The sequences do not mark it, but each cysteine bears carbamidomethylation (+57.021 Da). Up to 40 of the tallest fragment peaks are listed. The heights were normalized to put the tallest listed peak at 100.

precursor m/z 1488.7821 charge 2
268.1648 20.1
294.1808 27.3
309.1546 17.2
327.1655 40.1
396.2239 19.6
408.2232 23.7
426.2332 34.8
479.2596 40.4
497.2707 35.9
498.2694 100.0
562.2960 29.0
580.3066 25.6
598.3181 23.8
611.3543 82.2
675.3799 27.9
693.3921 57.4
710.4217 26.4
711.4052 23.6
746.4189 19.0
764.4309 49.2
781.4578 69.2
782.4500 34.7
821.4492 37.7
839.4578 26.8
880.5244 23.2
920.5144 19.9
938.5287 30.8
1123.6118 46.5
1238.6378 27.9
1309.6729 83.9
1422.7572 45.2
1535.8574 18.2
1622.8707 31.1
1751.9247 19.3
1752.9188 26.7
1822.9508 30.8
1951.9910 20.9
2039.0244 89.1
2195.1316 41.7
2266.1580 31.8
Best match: TGPAVATLAGVSEAESLIADNEVAVIGFFK (high)
Modifications: none; Chemical formula: C134H214N32O44; Theoretical neutral mass: 2975.5492 Da; Mass error: +0.2 ppm; Cleavages seen: 23 of 29; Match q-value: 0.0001; Taxon: Sparus aurata; Order not shown by the fragments: T1-A4, N21-E22, G27-F28, F29-K30
Fragment matches:
- y(2), 294.1808
- y(4), 498.2694
- y(5), 611.3543
- y(6), 710.4217
- y(7), 781.4578
- y(8), 880.5244
- y(10), 1123.6118
- y(11), 1238.6378
- y(12), 1309.6729
- y(13), 1422.7572
- y(14), 1535.8574
- y(15), 1622.8707
- y(16), 1751.9247
- y(17), 1822.9508
- y(18), 1951.9910
- y(19), 2039.0244
- y(21), 2195.1316
- y(22), 2266.1580
- b(4), 327.1655
- b(5), 426.2332
- b(6), 497.2707
- b(7), 598.3181
- b(8), 711.4052
- b(10), 839.4578
- b(11), 938.5287
- b(4)-H2O, 309.1546
- b(5)-H2O, 408.2232
- b(6)-H2O, 479.2596
- b(7)-H2O, 580.3066
- b(8)-H2O, 693.3921
- b(9)-H2O, 764.4309
- b(10)-H2O, 821.4492
- b(11)-H2O, 920.5144
- PAV internal, 268.1648
- y(16) iso1, 1752.9188

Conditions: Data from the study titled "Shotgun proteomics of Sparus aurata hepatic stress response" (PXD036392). Sample from Sparus aurata. Sample conditions: material: liver; trial: overcrowding; time: 54 days. Enzyme used for proteolysis: trypsin. Measured on Q Exactive.